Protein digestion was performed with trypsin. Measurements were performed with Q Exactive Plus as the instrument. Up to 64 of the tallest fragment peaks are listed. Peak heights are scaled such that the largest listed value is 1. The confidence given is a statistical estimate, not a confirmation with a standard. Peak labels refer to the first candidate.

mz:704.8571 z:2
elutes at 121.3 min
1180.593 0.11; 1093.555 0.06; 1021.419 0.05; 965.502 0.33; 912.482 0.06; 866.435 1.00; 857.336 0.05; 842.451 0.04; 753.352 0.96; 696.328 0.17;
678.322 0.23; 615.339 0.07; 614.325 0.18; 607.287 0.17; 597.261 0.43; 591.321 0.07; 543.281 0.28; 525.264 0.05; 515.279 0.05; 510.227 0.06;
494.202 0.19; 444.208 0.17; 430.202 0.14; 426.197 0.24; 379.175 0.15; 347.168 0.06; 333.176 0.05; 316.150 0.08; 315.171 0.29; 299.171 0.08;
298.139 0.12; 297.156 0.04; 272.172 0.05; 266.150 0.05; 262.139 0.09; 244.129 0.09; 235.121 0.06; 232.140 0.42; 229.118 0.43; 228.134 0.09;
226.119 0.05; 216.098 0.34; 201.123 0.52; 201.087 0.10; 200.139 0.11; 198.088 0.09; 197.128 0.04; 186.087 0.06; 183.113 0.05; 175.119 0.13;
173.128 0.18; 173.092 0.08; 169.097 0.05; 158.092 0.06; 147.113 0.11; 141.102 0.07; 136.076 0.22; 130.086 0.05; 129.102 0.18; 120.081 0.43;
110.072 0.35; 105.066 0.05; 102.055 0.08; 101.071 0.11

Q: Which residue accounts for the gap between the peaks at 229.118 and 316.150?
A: Spacing 87.032 -> serine (S), residue mass 87.032.

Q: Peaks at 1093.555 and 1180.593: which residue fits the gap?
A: A residue mass of 87.032, that of serine (S), matches the observed gap of 87.038.

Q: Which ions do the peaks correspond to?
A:
101.071 Q immonium
136.076 Y immonium
158.092 y1-NH3
175.119 y1
198.088 int. SQ-H2O
200.139 int. QV-CO
201.123 a2
216.098 int. SQ
226.119 int. GVS-H2O
228.134 int. QV
229.118 b2
232.140 y2
244.129 int. GVS
298.139 b3-H2O
316.150 b3
347.168 y3
426.197 b4-H2O
444.208 b4
510.227 y4
515.279 a5
525.264 b5-H2O
543.281 b5
597.261 y5
678.322 y6-H2O
696.328 y6
753.352 y7
866.435 y8
965.502 y9
1093.555 y10
1180.593 y11

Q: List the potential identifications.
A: DLSQVIGVSYDGR
Probability: 0.99

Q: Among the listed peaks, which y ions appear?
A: y1, y2, y3, y4, y5, y6, y7, y8, y9, y10 and y11.